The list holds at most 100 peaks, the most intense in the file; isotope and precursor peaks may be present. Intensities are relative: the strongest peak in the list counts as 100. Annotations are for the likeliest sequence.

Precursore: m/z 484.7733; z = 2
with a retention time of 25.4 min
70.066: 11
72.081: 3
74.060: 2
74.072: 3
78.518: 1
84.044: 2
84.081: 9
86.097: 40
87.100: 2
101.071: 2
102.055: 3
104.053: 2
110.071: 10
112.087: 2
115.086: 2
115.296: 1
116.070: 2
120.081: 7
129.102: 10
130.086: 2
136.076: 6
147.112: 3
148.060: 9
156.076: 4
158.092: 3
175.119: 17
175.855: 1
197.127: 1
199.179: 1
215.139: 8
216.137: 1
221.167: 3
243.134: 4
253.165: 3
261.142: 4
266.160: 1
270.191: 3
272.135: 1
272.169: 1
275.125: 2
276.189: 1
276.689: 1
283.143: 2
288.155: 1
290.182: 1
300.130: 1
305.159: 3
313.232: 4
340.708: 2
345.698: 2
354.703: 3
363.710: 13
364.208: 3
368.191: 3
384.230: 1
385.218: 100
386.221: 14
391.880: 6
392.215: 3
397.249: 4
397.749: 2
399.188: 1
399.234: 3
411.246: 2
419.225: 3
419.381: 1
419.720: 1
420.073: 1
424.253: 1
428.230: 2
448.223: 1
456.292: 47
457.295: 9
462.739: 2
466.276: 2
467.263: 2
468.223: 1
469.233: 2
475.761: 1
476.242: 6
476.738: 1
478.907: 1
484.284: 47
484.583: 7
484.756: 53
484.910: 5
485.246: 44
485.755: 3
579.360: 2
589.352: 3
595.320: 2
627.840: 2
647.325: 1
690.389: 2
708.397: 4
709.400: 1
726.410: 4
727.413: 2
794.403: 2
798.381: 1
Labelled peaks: 148.060 -> y1+; 261.142 -> y2+; 589.352 -> y5+; 726.410 -> y6+; 363.710 -> y6++; 428.230 -> y7++; 243.134 -> b2+; 595.320 -> b5+; 708.397 -> b6+; 354.703 -> b6++; 411.246 -> b7++; 419.225 -> y7-H2O++; 419.720 -> y7-NH3++; 690.389 -> b6-H2O+; 345.698 -> b6-H2O++; 215.139 -> a2+; 475.761 -> precursor-H2O++; 466.276 -> int. HSKL; 84.044 -> imm E-H2O; 84.081 -> imm K-NH3; 86.097 -> imm L/I; 102.055 -> imm E; 110.071 -> imm H; 87.100 -> imm L/I isotope; 364.208 -> y6++ isotope; 709.400 -> b6+ isotope; 727.413 -> y6+ isotope
ID: IEHSKLLE (99%)
Mods: none
Precursor mass error: -1.9 ppm
Bond coverage: 6 of 7
Protein match: m-AAA protease-interacting protein 1, mitochondrial (MAIP1, Q8WWC4)
Position in protein: 284-291
Precursor neutral mass: 967.532 Da
Stretches of unproven order: S4-K5

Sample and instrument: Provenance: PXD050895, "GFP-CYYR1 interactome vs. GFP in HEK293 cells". The sample comes from Homo sapiens. Sample details: strain: HEK293; material: cell lysate; extract: GFP-Trap affinity pull-down. Proteolysis: trypsin. Tandem mass spectra were obtained on Q Exactive HF-X by means of HCD fragmentation.